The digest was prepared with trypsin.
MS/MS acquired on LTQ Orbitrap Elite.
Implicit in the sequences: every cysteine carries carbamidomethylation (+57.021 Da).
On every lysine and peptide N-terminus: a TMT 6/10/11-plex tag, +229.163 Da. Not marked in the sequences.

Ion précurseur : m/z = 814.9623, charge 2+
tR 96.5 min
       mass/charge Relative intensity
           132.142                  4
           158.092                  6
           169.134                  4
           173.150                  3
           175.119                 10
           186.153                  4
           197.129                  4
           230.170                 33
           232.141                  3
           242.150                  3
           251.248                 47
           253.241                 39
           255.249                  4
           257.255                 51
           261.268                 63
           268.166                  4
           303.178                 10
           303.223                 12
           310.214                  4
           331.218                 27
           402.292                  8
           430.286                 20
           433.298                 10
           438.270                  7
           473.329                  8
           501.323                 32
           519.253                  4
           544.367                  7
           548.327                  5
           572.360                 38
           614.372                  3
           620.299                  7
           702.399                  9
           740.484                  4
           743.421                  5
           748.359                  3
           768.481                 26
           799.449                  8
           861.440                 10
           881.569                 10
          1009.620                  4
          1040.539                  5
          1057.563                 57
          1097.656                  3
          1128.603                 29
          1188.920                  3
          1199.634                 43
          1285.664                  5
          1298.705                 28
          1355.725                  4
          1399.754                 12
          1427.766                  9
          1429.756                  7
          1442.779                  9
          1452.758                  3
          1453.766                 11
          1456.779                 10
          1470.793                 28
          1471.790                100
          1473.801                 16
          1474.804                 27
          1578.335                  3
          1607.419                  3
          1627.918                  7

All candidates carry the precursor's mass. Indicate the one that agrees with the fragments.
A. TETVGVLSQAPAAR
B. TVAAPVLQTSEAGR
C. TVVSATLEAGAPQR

B, which is TVAAPVLQTSEAGR. Series b and y, matched ions: 3 for A, 18 for B and 6 for C.

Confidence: 99%
Labelled peaks:
y1-NH3: 158.092
int PV-CO: 169.134
y1: 175.119
int PV: 197.129
intact tag: 230.170
y2: 232.141
int LQ: 242.150
int APV: 268.166
y3: 303.178
a1: 303.223
int PVL: 310.214
b1: 331.218
a2: 402.292
b2: 430.286
int PVLQ: 438.270
a3: 473.329
b3: 501.323
y5: 519.253
a4: 544.367
b4: 572.360
y6: 620.299
a6: 740.484
y7: 748.359
b6: 768.481
y8: 861.440
b7: 881.569
b8: 1009.620
y10-NH3: 1040.539
y10: 1057.563
y11: 1128.603
y12: 1199.634
y13: 1298.705